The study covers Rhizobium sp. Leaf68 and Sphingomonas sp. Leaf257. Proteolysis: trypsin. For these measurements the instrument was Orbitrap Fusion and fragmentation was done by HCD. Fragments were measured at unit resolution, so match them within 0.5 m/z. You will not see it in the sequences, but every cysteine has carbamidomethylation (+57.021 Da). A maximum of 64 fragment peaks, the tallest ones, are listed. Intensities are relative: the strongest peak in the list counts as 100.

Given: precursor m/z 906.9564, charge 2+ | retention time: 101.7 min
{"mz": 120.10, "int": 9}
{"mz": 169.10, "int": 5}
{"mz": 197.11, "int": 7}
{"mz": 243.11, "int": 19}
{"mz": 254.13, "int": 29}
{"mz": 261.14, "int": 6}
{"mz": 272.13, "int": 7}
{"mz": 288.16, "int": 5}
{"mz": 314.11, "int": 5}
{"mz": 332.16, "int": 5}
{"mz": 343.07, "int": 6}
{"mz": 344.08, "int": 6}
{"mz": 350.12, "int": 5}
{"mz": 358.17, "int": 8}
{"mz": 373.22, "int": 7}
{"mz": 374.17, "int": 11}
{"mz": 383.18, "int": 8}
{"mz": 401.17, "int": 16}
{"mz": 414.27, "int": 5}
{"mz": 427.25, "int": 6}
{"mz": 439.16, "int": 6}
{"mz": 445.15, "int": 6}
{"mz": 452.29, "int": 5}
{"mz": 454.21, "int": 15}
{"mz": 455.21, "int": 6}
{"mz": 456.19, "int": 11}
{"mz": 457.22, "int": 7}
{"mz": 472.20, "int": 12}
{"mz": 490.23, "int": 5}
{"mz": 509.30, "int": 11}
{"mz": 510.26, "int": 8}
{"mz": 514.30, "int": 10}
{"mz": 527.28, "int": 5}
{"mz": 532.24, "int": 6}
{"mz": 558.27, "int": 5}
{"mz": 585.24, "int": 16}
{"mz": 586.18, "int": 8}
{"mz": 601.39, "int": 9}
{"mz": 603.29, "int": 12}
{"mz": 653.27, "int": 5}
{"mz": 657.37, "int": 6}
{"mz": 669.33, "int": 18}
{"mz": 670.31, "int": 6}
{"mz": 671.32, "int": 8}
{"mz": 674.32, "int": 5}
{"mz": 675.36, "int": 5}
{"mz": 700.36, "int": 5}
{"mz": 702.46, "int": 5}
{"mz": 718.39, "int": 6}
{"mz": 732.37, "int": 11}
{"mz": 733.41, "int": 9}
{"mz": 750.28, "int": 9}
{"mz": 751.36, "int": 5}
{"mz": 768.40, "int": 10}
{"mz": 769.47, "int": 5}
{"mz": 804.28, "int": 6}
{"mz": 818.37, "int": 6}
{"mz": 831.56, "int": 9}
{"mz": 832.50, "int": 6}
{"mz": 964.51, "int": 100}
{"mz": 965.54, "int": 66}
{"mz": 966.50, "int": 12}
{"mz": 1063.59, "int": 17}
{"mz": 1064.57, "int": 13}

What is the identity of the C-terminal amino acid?
Lysine [K].

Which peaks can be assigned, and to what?
| m/z | ion |
|---|---|
| 452.29 | y4 |
| 509.30 | y5 |
| 669.33 | y6 |
| 768.40 | y7 |
| 964.51 | y9 |
| 1063.59 | y10 |
| 272.13 | b3 |
| 401.17 | b4 |
| 532.24 | b5 |
| 603.29 | b6 |
| 750.28 | b7 |
| 254.13 | b3-H2O |
| 383.18 | b4-H2O |
| 514.30 | b5-H2O |
| 585.24 | b6-H2O |
| 732.37 | b7-H2O |
| 373.22 | a4 |
| 120.10 | imm. F |
| 670.31 | y6+i |
| 769.47 | y7+i |
| 965.54 | y9+i |
| 1064.57 | y10+i |

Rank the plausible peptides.
GTLEMAFVPVVCGSAFK
Assignment confidence: firm
Runners-up: n/a

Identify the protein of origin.
Elongation factor G (fusA, A0A147J999, Sphingomonas sanguinis), residues 248 to 264.

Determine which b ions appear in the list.
b3, b4, b5, b6 and b7.

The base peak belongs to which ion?
The annotation at m/z 964.51 is y9, which stands for the last 9 residues (PVVCGSAFK), charge 1+.

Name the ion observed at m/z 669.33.
m/z: 669.33 | Ion: y6 | Description: the last 6 residues (CGSAFK), charge 1+